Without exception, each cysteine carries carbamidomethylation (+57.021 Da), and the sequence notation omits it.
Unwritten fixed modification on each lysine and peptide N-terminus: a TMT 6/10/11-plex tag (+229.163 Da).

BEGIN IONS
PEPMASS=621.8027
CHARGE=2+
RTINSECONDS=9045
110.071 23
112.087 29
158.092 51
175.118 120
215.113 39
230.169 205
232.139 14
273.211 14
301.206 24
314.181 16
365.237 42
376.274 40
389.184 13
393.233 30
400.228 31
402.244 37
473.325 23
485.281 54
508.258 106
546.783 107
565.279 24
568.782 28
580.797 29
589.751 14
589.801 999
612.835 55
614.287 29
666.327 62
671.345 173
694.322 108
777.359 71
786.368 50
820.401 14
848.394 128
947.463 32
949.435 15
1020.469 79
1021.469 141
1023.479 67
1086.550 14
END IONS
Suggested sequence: YDGEM(+15.99)AVGR - 99%
Elemental formula: C49[13C]4H84N13[15N]O18S
Explained intensity: 76%
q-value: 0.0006
Protein: mitogen-activated protein kinase kinase (CHLRE_06g249150v5, A8HYY7)
Order not shown by the fragments: A6-V7
Interpreted peaks:
* 112.087 = immonium R-NH3
* 158.092 = y1-NH3
* 175.118 = y1
* 215.113 = y2-NH3
* 230.169 = tag ion
* 232.139 = y2
* 314.181 = y3-NH3
* 365.237 = a1
* 393.233 = b1
* 402.244 = y4
* 485.281 = y5-CH4SO
* 508.258 = b2
* 565.279 = b3
* 589.801 = p-CH4SO++
* 666.327 = a4
* 671.345 = y7-CH4SO
* 694.322 = b4
* 777.359 = b5-CH4SO
* 786.368 = y8-CH4SO
* 848.394 = b6-CH4SO
* 947.463 = b7-CH4SO

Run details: Organism(s): Chlamydomonas reinhardtii. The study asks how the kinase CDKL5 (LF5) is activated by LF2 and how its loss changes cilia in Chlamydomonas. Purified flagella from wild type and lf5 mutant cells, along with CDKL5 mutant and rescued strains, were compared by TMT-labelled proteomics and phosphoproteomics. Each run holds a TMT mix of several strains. Sample conditions: method: TMT 6-plex, Q Exactive Plus. The digesting enzyme was trypsin. Fragmentation technique: HCD.